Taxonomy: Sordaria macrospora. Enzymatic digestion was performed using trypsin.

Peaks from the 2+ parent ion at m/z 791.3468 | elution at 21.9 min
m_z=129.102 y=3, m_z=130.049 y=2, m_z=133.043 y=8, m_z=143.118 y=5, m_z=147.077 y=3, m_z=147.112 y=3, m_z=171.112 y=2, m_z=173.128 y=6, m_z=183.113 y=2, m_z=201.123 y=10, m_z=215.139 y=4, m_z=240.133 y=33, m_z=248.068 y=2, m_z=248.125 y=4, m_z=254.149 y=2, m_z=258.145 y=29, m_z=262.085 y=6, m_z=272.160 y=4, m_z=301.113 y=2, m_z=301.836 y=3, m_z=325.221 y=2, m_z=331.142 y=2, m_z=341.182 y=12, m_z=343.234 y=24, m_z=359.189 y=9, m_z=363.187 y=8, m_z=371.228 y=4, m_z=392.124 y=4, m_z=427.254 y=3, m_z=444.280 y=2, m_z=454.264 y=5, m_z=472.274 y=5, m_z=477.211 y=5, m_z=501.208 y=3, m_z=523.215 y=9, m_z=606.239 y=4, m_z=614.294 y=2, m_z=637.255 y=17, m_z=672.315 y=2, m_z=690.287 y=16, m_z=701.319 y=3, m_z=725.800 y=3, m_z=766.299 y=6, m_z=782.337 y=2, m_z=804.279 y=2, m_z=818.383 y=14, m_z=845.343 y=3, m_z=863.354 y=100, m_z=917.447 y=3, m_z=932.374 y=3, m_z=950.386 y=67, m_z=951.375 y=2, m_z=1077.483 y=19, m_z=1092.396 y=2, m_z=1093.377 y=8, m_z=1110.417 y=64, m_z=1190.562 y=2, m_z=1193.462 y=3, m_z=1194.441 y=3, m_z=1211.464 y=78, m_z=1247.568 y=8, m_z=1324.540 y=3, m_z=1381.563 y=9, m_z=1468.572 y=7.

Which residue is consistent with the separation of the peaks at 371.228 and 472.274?
The observed gap, 101.046, agrees with the residue mass of threonine (T), 101.048.

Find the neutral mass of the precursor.
(m/z − 1.00728) × 2 = 1580.679 Da.

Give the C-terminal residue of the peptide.
That is lysine (K).

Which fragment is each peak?
ion	m/z
y1 +K	147.112
y3 +SE	363.187
y4 +C(+57.02)	523.215
y5 +N	637.255
y6 +E	766.299
y7 +P	863.354
y8 +S	950.386
y9 +C(+57.02)	1110.417
y10 +T	1211.464
y10^2	606.239
y11 +L	1324.540
y12 +G	1381.563
b2 +LS	201.123
b3 +G	258.145
b4 +L	371.228
b5 +T	472.274
y1-H2O	129.102
y7-H2O	845.343
y8-H2O	932.374
y9-H2O	1092.396
y9-NH3	1093.377
y10-H2O	1193.462
y10-NH3	1194.441
y13-H2O^2	725.800
b2-H2O	183.113
b3-H2O	240.133
b5-H2O	454.264
b6-H2O	614.294
b7-H2O	701.319
a2	173.128
a4	343.234
a5	444.280
p-H2O^2	782.337
internal GL-CO	143.118
internal GL	171.112
internal LT	215.139
internal C(+57.02)S	248.068
internal GLT-H2O	254.149
internal TC(+57.02)	262.085
internal GLT	272.160
internal SGLT	359.189
imm C(cam)	133.043

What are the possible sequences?
LSGLTC(+57.02)SPENC(+57.02)SEK
Certainty: 99%

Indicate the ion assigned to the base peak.
Peak at m/z 863.354, assigned y7: the last 7 residues (PENCSEK), charge 1+.

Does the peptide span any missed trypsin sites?
Zero.